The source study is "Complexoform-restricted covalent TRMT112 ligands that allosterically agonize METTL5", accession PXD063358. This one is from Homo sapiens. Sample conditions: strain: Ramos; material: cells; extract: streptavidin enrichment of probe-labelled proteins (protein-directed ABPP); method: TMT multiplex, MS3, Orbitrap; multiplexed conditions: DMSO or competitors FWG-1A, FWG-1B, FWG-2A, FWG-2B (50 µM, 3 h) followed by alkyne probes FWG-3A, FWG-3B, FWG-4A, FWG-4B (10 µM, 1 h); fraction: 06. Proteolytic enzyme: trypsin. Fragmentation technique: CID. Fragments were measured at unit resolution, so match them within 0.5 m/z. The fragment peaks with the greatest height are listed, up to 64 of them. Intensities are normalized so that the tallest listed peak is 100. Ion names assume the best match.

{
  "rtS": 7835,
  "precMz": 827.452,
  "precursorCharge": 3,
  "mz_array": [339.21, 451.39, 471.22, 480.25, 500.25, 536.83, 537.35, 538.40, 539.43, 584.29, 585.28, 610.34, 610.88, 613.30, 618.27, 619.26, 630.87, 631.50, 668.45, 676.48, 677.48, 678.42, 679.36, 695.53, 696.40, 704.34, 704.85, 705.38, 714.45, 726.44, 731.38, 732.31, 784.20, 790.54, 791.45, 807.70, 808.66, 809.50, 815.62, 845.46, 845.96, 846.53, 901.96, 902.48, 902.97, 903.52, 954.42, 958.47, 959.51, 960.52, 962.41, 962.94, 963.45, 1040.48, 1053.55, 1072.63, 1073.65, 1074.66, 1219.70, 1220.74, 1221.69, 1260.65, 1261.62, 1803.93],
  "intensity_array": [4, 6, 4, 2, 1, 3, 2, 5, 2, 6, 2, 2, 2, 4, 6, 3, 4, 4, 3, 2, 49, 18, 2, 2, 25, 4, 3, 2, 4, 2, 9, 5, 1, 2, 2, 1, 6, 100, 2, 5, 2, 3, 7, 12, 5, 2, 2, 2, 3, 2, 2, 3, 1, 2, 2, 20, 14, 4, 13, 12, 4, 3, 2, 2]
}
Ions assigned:
677.48	y3
678.42	y3 isotope
902.48	b14++ or y5-NH3
451.39	y1
630.87	y8++
704.34	y9++
339.21	y3++
1260.65	y8
790.54	y4
845.96	b13++
1261.62	y8 isotope
537.35	b8++
1803.93	b14
Putative IDs:
- (+304.21)-LQ(+0.98)DLAGGIFPEDEIPEK(+304.21) (confidence 0.80)
Neutral mass: 2479.334 Da